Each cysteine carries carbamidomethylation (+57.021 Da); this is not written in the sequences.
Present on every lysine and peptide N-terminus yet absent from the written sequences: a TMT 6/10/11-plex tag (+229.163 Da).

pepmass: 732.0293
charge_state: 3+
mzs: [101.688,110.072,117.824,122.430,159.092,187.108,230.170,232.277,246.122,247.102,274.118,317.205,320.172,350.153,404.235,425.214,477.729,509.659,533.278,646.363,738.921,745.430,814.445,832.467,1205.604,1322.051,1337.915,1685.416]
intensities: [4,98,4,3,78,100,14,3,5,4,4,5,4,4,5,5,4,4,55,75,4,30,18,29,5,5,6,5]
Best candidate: SSELVSWADGGQHSSIHPA (90%)
Mods: only the fixed ones
Bonds covered: 7 of 18
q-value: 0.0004
Source protein: Nucleoside diphosphate kinase, mitochondrial (NME4, O00746)
Position in protein: 169-187
Organism: Homo sapiens
Cleavage: one end was not made by the enzyme
Marked peaks:
110.07 → imm. H
159.09 → imm. W
187.11 → y2+
230.17 → cleaved tag
246.12 → internal SW-CO
274.12 → internal SW
317.21 → b1+
404.24 → b2+
425.21 → internal HSSI
533.28 → b3+
646.36 → b4+
745.43 → b5+
814.45 → b6-H2O+
832.47 → b6+

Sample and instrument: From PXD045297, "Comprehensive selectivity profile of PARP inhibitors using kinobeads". Source species: Homo sapiens. Experimental condition: material: lysate mix of HEK293, K-562, HepG2 cells and placenta; method: kinobeads pull-down, TMT labelled. The peptides result from digestion with trypsin.